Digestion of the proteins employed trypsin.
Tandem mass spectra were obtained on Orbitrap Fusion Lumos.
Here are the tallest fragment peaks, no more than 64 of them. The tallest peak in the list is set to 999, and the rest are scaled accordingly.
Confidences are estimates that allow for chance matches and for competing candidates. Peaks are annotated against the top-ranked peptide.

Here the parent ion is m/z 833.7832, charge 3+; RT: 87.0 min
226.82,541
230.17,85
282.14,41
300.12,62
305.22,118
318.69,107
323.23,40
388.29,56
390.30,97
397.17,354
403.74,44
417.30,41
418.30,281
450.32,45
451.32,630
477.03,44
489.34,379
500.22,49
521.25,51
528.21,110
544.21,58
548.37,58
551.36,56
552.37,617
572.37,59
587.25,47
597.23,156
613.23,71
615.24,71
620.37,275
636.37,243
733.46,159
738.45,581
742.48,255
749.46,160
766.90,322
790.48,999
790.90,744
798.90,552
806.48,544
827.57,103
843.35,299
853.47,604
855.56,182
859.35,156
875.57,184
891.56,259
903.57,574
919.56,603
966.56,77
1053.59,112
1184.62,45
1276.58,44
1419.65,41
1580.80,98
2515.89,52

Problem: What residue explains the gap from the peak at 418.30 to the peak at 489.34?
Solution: A difference of 71.04 is observed; it matches alanine (A), residue mass 71.04.

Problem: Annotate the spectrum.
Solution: 451.32 y1+ +K[+304.2071] | 552.37 y2+ +T | 738.45 y3+ +W | 853.47 y4+ +D | 966.56 y5+ +I | 1053.59 y6+ +S | 1184.62 y7+ +M | 1580.80 y11+ | 790.90 y11++ | 418.30 b1+ +[+304.2071]-I | 489.34 b2+ +A | 636.37 b3+ +M[+15.9949] | 749.46 b4+ +L | 806.48 b5+ +G | 919.56 b6+ +I | 572.37 b3-CH4SO+ | 742.48 b5-CH4SO+ | 855.56 b6-CH4SO+ | 390.30 a1+ | 891.56 a6+ | 282.14 PPS internal | 300.12 PSD internal | 397.17 PPSD internal | 528.21 PPSDM internal | 615.24 PPSDMS internal | 305.22 cleaved tag

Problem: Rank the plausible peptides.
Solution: [+304.2071]-IAM[+15.9949]LGIPPSDMSIDWTK[+304.2071] [98%]

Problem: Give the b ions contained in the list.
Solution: b1, b2, b3, b4, b5 and b6.

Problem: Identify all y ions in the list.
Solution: y1, y2, y3, y4, y5, y6, y7 and y11.